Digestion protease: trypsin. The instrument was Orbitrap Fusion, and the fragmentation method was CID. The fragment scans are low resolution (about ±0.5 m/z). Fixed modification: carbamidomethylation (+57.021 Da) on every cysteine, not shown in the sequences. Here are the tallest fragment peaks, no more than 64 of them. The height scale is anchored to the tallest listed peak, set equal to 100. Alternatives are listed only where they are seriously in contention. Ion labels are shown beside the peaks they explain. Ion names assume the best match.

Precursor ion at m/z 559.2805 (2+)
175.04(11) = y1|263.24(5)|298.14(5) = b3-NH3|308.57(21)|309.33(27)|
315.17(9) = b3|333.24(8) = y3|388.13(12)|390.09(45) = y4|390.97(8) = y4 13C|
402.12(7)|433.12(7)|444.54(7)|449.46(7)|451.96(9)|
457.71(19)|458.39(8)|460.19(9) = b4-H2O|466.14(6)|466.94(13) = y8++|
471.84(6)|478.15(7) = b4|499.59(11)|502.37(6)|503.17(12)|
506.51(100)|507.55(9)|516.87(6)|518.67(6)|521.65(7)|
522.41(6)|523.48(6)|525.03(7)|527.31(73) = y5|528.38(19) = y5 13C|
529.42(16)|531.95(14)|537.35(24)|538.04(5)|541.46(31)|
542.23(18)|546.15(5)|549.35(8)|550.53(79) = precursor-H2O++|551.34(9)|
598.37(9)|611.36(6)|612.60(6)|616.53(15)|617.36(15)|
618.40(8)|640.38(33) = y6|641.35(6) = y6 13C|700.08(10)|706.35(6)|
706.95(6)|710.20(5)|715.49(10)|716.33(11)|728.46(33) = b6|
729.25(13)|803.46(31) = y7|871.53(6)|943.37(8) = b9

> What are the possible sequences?
ANEYLHGSAR
How sure: 0.99

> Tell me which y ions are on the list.
y1, y3, y4, y5, y6, y7 and y8.